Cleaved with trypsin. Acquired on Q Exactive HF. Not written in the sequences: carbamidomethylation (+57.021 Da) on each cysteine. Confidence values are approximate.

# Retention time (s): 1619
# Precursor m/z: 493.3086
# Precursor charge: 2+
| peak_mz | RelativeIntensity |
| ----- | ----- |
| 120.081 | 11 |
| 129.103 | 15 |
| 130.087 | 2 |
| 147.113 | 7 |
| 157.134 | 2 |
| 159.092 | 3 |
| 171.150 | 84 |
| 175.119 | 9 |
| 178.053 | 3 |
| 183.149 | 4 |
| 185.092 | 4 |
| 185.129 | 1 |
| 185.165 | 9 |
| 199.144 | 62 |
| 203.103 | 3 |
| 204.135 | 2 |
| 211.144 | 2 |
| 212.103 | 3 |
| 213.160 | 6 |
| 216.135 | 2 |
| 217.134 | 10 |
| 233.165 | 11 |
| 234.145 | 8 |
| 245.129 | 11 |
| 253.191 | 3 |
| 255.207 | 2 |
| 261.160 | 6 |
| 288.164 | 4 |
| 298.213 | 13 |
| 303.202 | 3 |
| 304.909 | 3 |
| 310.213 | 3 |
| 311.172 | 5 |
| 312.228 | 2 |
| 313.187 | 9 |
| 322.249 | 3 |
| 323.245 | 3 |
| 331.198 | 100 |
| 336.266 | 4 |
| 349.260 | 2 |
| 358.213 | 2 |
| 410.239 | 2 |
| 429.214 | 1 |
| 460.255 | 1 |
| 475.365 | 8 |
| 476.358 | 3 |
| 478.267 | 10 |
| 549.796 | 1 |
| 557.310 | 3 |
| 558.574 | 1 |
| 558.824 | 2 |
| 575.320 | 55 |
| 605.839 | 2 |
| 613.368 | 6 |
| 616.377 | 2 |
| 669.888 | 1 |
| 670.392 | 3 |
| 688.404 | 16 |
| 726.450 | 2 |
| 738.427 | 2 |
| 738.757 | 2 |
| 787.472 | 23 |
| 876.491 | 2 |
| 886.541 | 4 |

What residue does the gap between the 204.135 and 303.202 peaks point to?
The separation is 99.067, consistent with valine (V) at residue mass 99.068.

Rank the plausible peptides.
VVVVGTAGVGK [confident, 99%]

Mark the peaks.
129.103: y1-H2O, 130.087: y1-NH3, 147.113: y1, 171.150: a2, 199.144: b2, 204.135: y2, 216.135: y5(2+), 298.213: b3, 303.202: y3, 670.392: y8-H2O, 688.404: y8, 787.472: y9, 886.541: y10

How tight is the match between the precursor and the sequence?
m/z calculated: 493.3057. Resulting error: +5.9 ppm.

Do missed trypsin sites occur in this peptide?
Zero.

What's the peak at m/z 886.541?
The identity of the m/z 886.541 peak is y10: the last 10 residues (VVVGTAGVGK), charge 1+.